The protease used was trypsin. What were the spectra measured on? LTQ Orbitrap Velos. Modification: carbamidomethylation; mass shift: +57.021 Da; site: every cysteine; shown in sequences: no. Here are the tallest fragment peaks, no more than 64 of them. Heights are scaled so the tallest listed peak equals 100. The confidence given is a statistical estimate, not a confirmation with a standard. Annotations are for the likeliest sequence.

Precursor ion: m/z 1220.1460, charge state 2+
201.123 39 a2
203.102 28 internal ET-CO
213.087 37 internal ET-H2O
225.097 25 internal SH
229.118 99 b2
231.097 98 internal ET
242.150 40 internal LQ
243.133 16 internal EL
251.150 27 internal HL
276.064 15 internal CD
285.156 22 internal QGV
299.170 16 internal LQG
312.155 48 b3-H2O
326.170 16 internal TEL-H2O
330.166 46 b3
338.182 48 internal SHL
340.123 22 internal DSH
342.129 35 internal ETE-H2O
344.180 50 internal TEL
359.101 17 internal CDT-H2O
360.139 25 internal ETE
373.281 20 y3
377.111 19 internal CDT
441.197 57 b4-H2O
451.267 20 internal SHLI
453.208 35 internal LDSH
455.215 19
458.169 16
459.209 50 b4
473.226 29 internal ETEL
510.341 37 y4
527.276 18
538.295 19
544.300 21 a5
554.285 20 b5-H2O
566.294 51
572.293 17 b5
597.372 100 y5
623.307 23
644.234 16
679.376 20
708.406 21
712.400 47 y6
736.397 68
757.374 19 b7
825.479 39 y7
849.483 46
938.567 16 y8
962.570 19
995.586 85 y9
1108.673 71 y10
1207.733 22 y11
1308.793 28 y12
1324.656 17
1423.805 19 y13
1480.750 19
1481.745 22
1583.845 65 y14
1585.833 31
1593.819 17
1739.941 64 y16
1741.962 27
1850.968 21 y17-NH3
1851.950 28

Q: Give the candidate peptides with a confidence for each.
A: VETELQGVCDTVLGLLDSHLIK - confident, 99%

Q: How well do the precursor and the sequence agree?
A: The error is +2.0 ppm relative to the theoretical m/z of 1220.1436.

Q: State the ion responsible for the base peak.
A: m/z 597.372 is y5: the last 5 residues (SHLIK), charge 1+.